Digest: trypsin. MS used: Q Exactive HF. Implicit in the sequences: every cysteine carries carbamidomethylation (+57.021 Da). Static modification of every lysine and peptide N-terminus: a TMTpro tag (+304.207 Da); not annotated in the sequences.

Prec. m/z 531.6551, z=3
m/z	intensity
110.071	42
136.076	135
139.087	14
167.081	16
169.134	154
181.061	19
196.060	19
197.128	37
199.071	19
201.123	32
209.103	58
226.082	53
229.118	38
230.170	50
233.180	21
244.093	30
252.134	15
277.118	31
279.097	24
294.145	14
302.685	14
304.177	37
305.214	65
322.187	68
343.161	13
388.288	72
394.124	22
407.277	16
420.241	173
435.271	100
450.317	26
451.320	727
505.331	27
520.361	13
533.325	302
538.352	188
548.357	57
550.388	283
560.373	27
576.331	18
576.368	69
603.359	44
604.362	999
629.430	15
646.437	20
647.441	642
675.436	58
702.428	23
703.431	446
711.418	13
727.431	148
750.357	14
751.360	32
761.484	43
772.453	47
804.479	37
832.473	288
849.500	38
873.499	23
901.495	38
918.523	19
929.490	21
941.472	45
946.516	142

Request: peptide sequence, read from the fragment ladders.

A neutral mass of 1591.943 Da follows from the precursor at m/z 531.6551 with charge 3+.

In the y series, reading runs from the C-terminus and begins at water plus a proton (19.018):
y1 451.320: +432.302 = K(+304.21)
y2 550.388: +99.068 = V
y3 647.441: +97.053 = P
y4 761.484: +114.043 = N
Last y -> MH+ (whole peptide): 831.47 = an open gap

Start at 1.007 (a proton) and follow the b series from the N-terminus:
b1 420.241: +419.234 = D with the terminal +304.21
b2 533.325: +113.084 = L/I
b3 604.362: +71.037 = A
b4 703.431: +99.069 = V
b5 832.473: +129.042 = E
b6 946.516: +114.043 = N
Gap from the last b ion to MH+ - H2O: 628.42 = an open gap

The matching peptide is DLAVENPVK; 1591.943 Da is its calculated mass. These steps cannot tell L from I.

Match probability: 0.99
Labelled peaks:
- 169.13: int(PV-CO)
- 197.13: int(PV)
- 201.12: int(VE-CO)
- 226.08: int(EN-H2O)
- 229.12: int(VE)
- 244.09: int(EN)
- 305.21: whole tag
- 343.16: int(VEN)
- 420.24: b1
- 451.32: y1
- 505.33: a2
- 533.33: b2
- 550.39: y2
- 576.37: a3
- 604.36: b3
- 629.43: y3-H2O
- 647.44: y3
- 675.44: a4
- 703.43: b4
- 761.48: y4
- 804.48: a5
- 832.47: b5
- 873.50: y5-NH3
- 918.52: a6
- 929.49: b6-NH3
- 946.52: b6